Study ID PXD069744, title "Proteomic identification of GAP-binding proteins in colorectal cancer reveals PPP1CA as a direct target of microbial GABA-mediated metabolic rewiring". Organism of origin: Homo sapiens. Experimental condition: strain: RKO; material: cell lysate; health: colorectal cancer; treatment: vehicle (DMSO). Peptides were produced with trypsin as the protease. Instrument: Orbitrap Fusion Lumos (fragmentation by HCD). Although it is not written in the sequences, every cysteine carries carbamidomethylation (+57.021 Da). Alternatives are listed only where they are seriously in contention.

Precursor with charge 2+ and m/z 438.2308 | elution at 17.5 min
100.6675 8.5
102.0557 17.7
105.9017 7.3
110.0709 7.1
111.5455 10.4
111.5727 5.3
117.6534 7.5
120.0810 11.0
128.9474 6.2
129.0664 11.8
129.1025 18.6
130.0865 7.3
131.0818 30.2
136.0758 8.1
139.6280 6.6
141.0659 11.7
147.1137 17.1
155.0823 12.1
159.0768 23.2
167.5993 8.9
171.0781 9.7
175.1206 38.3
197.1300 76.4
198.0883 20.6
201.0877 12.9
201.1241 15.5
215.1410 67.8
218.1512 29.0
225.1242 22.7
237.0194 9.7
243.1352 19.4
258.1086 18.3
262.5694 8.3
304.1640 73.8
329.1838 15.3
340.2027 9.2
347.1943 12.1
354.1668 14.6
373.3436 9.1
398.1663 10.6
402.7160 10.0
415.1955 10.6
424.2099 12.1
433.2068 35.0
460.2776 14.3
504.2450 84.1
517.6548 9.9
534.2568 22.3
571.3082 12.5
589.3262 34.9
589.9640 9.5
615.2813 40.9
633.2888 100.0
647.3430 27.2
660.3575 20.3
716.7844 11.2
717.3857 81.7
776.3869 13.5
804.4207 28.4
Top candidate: ASGAQ[Deamidated]LEAK, probability 99%
Modified residues: deamidation on Q5
Intensity explained: 34%
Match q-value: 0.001
Observed mass: 874.447 Da
Residues the ladder does not order: none
What each peak is:
| m/z | ion |
|---|---|
| 147.1137 | y1 |
| 218.1512 | y2 |
| 347.1943 | y3 |
| 460.2776 | y4 |
| 589.3262 | y5 |
| 660.3575 | y6 |
| 717.3857 | y7 |
| 804.4207 | y8 |
| 402.7160 | y8++ |
| 159.0768 | b2 |
| 129.1025 | y1-H2O |
| 130.0865 | y1-NH3 |
| 201.1241 | y2-NH3 |
| 329.1838 | y3-H2O |
| 571.3082 | y5-H2O |
| 141.0659 | b2-H2O |
| 198.0883 | b3-H2O |
| 398.1663 | b5-H2O |
| 131.0818 | a2 |
| 258.1086 | internal-GAQ[Deamidated] |
| 102.0557 | imm(E) |